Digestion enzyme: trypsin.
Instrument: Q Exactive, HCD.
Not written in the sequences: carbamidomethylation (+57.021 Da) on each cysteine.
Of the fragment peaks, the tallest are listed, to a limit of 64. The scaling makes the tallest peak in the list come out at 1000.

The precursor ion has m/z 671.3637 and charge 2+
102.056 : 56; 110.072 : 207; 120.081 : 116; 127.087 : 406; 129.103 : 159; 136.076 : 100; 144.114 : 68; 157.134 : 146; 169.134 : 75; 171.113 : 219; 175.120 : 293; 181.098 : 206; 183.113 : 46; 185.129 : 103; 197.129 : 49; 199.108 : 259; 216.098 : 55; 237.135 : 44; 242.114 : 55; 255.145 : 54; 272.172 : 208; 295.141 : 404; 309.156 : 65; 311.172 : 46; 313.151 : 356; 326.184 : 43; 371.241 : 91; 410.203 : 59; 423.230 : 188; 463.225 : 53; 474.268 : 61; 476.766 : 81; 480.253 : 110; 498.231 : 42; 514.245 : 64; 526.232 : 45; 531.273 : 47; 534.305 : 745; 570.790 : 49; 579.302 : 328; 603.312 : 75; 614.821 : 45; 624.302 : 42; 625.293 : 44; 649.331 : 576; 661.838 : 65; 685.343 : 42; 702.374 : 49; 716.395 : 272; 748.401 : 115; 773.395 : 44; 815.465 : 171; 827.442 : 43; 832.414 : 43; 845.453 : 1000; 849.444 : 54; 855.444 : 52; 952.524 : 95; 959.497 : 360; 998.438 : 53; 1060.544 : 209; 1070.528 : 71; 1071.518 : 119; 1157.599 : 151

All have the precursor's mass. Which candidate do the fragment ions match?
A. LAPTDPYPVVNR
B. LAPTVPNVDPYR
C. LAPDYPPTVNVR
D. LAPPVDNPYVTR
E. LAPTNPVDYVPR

E, i.e. LAPTNPVDYVPR.

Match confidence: confident
Peaks accounted for: 136.076 -> imm(Y), 157.134 -> a2, 169.134 -> internal-PV-CO, 171.113 -> internal-PT-CO, 175.120 -> y1, 181.098 -> internal-PT-H2O, 185.129 -> b2, 197.129 -> internal-PV, 199.108 -> internal-PT, 216.098 -> internal-TN, 255.145 -> y2-NH3, 272.172 -> y2, 295.141 -> internal-PTN-H2O, 311.172 -> internal-NPV, 313.151 -> internal-PTN, 371.241 -> y3, 410.203 -> internal-PTNP, 423.230 -> y7 2+, 480.253 -> y8 2+, 534.305 -> y4, 570.790 -> y10-NH3 2+, 579.302 -> y10 2+, 614.821 -> y11 2+, 624.302 -> internal-PTNPVD, 649.331 -> y5, 748.401 -> y6, 827.442 -> y7-H2O, 845.453 -> y7, 959.497 -> y8, 1060.544 -> y9, 1157.599 -> y10